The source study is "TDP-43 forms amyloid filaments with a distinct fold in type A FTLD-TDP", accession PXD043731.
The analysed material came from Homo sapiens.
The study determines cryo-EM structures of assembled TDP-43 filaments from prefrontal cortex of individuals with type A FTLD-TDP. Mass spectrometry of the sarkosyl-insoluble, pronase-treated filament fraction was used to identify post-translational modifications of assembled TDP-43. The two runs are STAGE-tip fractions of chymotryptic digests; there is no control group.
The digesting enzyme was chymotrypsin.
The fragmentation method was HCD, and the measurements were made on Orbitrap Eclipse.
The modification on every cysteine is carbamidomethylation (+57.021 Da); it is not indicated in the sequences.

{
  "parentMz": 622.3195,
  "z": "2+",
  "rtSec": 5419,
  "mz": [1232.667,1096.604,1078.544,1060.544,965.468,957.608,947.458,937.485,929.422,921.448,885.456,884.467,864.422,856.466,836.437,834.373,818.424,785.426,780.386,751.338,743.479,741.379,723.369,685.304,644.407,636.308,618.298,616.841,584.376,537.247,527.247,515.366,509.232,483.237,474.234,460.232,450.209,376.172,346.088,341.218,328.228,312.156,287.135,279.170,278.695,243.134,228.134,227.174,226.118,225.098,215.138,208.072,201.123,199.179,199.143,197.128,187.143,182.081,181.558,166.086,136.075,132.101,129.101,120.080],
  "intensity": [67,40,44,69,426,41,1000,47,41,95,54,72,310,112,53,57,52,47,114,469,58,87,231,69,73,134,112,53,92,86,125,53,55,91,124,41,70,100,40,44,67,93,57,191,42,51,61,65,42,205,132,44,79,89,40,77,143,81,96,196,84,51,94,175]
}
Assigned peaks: 120.080 -> imm. F | 166.086 -> y1 | 187.143 -> internal LT-28 | 197.128 -> internal LT-18 | 215.138 -> internal LT | 225.098 -> b2 | 226.118 -> internal PGA | 279.170 -> y2 | 376.172 -> b8^2 | 450.209 -> b5 | 474.234 -> b10-18^2 | 483.237 -> b10^2 | 527.247 -> internal PGASVD | 537.247 -> b6 | 618.298 -> b7-18 | 636.308 -> b7 | 751.338 -> b8 | 864.422 -> b9 | 947.458 -> b10-18 | 965.468 -> b10 | 1060.544 -> b11-18 | 1078.544 -> b11
Likeliest peptide: SHPGASVDLTIF (confidence 0.99)
Mods: none | Elemental formula: C56H86N14O18 | Theoretical neutral mass: 1242.6245 Da | Matched intensity: 60% | Backbone bonds with an ion: 8 of 11 | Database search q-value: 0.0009 | Protein match: Cytochrome c oxidase subunit 1 (MT-CO1, P00395) | Residues: 137-148 | Order taken from the database: S1-H2, P3-A5
Further peaks fit a co-eluting peptide: KKDVIVQDDDVDCTLVEKRVL [z=4] - 132.101 -> y1 | 515.366 -> y4 | 584.376 -> b5 | 644.407 -> y5 | 743.479 -> y6 | 957.608 -> y8 | 1232.667 -> y10